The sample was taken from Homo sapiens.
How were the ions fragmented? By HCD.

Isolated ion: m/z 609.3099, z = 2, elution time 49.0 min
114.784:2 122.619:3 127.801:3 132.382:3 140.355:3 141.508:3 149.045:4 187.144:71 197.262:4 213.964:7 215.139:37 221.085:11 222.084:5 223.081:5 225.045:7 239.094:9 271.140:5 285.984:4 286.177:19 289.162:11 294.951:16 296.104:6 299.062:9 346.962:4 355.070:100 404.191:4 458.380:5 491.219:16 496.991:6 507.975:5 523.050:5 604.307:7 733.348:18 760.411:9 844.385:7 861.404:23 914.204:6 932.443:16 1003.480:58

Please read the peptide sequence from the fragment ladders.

At charge 2+, a precursor m/z of 609.3099 gives a neutral mass of 1216.605 Da.

y series, read from the C-terminus, beginning at water plus a proton (19.018):
y2 289.162: +270.144 = a gap, perhaps N + R
y3 404.191: +115.029 = D
y4 491.219: +87.028 = S
y5 604.307: +113.088 = L/I
y6 733.348: +129.041 = E
y7 861.404: +128.056 = Q
y8 932.443: +71.039 = A
y9 1003.480: +71.037 = A
Delta mass, final y ion to intact peptide (MH+): 214.13 = a gap, perhaps L/I + T

b-ion series, N-terminus onward, starting at 1.007 (a proton):
b2 215.139: +214.132 = a gap, perhaps L/I + T
b3 286.177: +71.038 = A

These singly charged ions give only part of the sequence: (214.132 Da)AAQELSD(270.144 Da). I and L are not distinguished.

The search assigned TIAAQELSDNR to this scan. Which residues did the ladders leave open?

214.132 Da is TI, whose residues add up to 214.132.
270.144 Da is NR, whose residues add up to 270.144.
Total: 1216.605 Da calculated, 1216.605 Da from the precursor.

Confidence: firm, 99%
Annotation:
- 187.144: a2
- 215.139: b2
- 271.140: internal-AAQ
- 286.177: b3
- 289.162: y2
- 404.191: y3
- 491.219: y4
- 604.307: y5
- 733.348: y6
- 844.385: y7-NH3
- 861.404: y7
- 932.443: y8
- 1003.480: y9